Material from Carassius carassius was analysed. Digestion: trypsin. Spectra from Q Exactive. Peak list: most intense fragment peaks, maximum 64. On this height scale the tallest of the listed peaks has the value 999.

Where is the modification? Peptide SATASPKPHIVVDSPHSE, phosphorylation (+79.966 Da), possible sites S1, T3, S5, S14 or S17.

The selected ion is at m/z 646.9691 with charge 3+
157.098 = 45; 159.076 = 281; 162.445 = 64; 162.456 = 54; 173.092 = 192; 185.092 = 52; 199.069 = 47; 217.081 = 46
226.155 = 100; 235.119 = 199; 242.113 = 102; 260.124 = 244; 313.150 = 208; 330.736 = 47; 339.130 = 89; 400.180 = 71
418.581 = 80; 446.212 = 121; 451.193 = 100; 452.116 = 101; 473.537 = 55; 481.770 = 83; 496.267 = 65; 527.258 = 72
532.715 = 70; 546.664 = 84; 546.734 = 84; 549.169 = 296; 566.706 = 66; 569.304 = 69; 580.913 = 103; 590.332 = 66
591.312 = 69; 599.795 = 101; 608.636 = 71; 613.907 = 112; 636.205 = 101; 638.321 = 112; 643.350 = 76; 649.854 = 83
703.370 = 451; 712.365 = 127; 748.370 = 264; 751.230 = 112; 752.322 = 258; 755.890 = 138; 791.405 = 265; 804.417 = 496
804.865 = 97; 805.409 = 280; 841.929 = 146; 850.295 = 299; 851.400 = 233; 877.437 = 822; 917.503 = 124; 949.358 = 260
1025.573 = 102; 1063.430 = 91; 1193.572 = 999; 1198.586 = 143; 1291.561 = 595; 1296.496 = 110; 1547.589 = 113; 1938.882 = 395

Modification site S17, peptide SATASPKPHIVVDSPHS[Phospho]E. S17, not S14, is consistent with y3 at 452.116 and y4 at 549.169. Ion(s) y4 at 549.169, y7 at 850.295 and y8 at 949.358: match for S17, no match for S5. The signal assigned to y4 at 549.169, y7 at 850.295 and y8 at 949.358 is compatible with S17 and not with T3.

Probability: 98%
Marked peaks: y3 (452.116), y4 (549.169), y5 (636.205), y6 (751.230), y7 (850.295), y8 (949.358), y14^2 (804.865), b2 (159.076), b3 (260.124), b7 (643.350), b9 (877.437), y2-H3PO4 (217.081), y4-H3PO4 (451.193), y7-H3PO4 (752.322), y8-H3PO4 (851.400), y11-H3PO4 (1198.586), y11-H3PO4^2 (599.795), y13-H3PO4^2 (712.365), y14-H3PO4^2 (755.890), y15-H3PO4^2 (791.405), y16-H3PO4^2 (841.929), b3-H2O (242.113), b4-H2O (313.150), b5-H2O (400.180), b16-NH3^2 (804.417), parent (1938.882), internal SP-CO (157.098), internal AT (173.092), internal SP (185.092), internal PK (226.155), internal PH (235.119)